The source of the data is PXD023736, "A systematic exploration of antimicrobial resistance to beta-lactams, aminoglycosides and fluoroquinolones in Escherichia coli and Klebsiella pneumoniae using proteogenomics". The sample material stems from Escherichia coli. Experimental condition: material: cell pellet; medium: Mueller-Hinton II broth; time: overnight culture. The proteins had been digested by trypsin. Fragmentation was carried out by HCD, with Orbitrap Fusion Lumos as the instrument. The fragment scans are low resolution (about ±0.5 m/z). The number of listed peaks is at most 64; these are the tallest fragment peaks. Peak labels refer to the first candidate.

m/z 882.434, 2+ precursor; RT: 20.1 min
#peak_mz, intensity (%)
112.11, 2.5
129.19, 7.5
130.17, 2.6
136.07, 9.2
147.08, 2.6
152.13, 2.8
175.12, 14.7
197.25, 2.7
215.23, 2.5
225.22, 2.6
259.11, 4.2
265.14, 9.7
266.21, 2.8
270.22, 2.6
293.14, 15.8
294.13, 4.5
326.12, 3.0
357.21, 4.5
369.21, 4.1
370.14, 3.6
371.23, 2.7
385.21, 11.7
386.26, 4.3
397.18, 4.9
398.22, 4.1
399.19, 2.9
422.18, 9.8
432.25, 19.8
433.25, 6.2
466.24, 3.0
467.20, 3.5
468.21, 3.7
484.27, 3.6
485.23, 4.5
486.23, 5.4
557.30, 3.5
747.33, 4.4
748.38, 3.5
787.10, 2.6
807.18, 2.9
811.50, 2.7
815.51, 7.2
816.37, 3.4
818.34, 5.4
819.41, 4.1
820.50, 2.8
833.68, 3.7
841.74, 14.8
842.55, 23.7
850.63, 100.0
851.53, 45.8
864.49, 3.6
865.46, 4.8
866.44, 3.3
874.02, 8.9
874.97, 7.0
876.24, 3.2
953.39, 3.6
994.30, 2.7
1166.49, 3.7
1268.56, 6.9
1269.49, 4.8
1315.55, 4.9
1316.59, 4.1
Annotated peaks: 175.12 [y1 +R]; 432.25 [y3 +KE]; 747.33 [y6 +LSD]; 270.22 [b2 +RL]; 385.21 [b3 +D]; 1315.55 [b11-17]; 129.19 [a1]; 357.21 [a3]; 386.26 [b3 13C]; 433.25 [y3 13C]; 1316.59 [b11-17 13C]
Best hit: RLDM[+15.9949]LNEELSDKER
Estimated confidence: fairly high
Mods: oxidation on M4; Calculated monoisotopic mass: 1762.8520 Da; Cleavages seen: 5 of 13; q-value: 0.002; Source protein: Chaperone protein ClpB (clpB, P63285); Taxon: Escherichia coli